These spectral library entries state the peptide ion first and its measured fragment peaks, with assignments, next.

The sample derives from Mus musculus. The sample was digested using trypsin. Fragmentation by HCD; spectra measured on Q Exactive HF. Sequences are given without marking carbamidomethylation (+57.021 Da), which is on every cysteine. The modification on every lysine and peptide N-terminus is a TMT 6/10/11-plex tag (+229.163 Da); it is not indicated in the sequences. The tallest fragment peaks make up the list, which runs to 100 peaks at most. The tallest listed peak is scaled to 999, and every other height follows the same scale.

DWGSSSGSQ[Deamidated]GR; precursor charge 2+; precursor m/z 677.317
120.938	31
136.076	35
144.575	34
158.092	561 [y_1-NH3]
159.092	214 [immonium W]
172.108	69
173.150	58
175.119	578 [y_1]
176.159	52
186.153	44
188.160	60
189.647	33
198.088	61
212.215	36
213.311	999
214.083	49
215.114	242 [y_2-NH3]
230.170	659 [tag ion]
230.176	78
232.141	838 [y_2]
234.098	31
246.165	45
247.197	51
248.181	565
248.187	59
266.496	33
271.176	37
273.212	285
275.470	37
276.036	69
283.103	37
283.140	39
288.203	138
301.425	345
304.344	43
319.012	33
325.163	36
326.146	81
345.197	978 [b_1]
350.194	46
355.148	35
361.183	40 [y_3]
361.647	34
376.125	40
376.583	34
412.042	39
431.719	37
440.303	35
448.215	43 [y_4]
488.319	39
503.282	171 [a_2]
513.613	36
531.276	64 [b_2]
588.299	154 [b_3]
592.268	49 [y_6]
647.336	64 [a_4]
675.330	164 [b_4]
734.366	47 [a_5]
743.252	37
744.351	63 [b_5-H2O]
760.658	38
762.362	79 [b_5]
821.396	64
822.369	50
823.356	64 [y_9]
858.954	37
906.419	60 [b_7]
965.451	73
975.436	77 [b_8-H2O]
979.428	43
991.423	86 [y_10-H2O]
1009.435	580 [y_10]
1095.497	49
1124.467	49
1195.501	175
1196.499	220
1198.507	218
ID confidence: high